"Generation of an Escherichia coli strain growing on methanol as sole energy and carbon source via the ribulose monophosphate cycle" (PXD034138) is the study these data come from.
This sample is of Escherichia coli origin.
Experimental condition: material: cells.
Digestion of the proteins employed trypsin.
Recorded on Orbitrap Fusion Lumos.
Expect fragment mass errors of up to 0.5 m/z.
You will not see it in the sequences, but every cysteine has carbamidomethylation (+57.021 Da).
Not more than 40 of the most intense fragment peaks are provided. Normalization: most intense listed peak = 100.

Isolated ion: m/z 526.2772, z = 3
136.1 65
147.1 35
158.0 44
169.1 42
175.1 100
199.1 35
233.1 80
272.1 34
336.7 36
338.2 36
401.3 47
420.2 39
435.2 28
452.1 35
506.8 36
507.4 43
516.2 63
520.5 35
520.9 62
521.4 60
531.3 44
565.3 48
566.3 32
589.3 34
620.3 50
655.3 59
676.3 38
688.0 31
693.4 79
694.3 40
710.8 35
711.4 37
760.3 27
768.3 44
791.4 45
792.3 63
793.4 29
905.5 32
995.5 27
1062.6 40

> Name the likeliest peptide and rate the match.
RDEDRLVQLNYR, near certain, 99%

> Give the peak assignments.
175.1 -> y1; 693.4 -> y5; 136.1 -> Imm-Y; 792.3 -> y6; 516.2 -> b4; 620.3 -> b10 2+; 565.3 -> y4; 531.3 -> y8 2+; 694.3 -> y5 iso1; 506.8 -> b8 2+; 336.7 -> b5 2+; 338.2 -> y2; 710.8 -> y11 2+; 452.1 -> y3; 520.5 -> parent-H2O 3+; 272.1 -> b2; 589.3 -> y9 2+; 905.5 -> y7; 793.4 -> y6 iso1; 435.2 -> y3-NH3; 995.5 -> b8-NH3

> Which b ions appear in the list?
b2, b4, b5, b8 and b10.

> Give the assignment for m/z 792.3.
At m/z 792.3 the ion is y6, which denotes the last 6 residues (VQLNYR), charge 1+.

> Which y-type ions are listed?
y1, y2, y3, y4, y5, y6, y7, y8, y9 and y11.